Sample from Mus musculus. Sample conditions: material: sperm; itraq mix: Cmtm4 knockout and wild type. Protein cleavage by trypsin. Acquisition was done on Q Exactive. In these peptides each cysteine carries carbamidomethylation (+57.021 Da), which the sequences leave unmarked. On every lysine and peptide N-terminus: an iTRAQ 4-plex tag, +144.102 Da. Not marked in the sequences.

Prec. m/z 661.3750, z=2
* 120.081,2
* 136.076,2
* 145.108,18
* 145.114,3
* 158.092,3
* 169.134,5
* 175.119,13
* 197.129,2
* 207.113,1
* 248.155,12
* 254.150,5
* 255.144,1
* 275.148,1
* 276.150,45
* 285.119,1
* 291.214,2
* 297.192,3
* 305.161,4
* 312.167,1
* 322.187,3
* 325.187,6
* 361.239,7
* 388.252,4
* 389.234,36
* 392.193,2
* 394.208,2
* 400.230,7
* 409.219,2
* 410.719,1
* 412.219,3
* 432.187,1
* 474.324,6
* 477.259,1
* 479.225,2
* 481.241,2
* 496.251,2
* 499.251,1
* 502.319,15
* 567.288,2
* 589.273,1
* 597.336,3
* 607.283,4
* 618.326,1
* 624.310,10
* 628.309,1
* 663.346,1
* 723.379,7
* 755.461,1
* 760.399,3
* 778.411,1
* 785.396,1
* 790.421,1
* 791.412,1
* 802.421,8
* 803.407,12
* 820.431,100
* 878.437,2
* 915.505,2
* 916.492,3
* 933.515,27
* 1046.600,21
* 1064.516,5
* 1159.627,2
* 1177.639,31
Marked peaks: 175.119 [y1+]; 322.187 [y2+]; 409.219 [y3+]; 496.251 [y4+]; 567.288 [y5+]; 624.310 [y6+]; 723.379 [y7+]; 820.431 [y8+]; 410.719 [y8++]; 933.515 [y9+]; 1046.600 [y10+]; 276.150 [b1+]; 389.234 [b2+]; 502.319 [b3+]; 755.461 [b6+]; 158.092 [y1-NH3+]; 305.161 [y2-NH3+]; 392.193 [y3-NH3+]; 479.225 [y4-NH3+]; 607.283 [y6-NH3+]; 802.421 [y8-H2O+]; 803.407 [y8-NH3+]; 915.505 [y9-H2O+]; 916.492 [y9-NH3+]; 248.155 [a1+]; 361.239 [a2+]; 474.324 [a3+]; 169.134 [int PV-CO]; 197.129 [int PV]; 254.150 [int PVG]; 325.187 [int PVGA]; 412.219 [int PVGAS]; 499.251 [int PVGASS]; 120.081 [imm F]; 145.108 [tag ion]
Plausible peptides: {"MILPVGASSFR": 0.99}
Elemental formula: C57[13C]3H100N15[15N]O15S
Share of listed intensity explained: 82%
Bond coverage: 10 of 10
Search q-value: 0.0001
Cleavage: one end was not made by the enzyme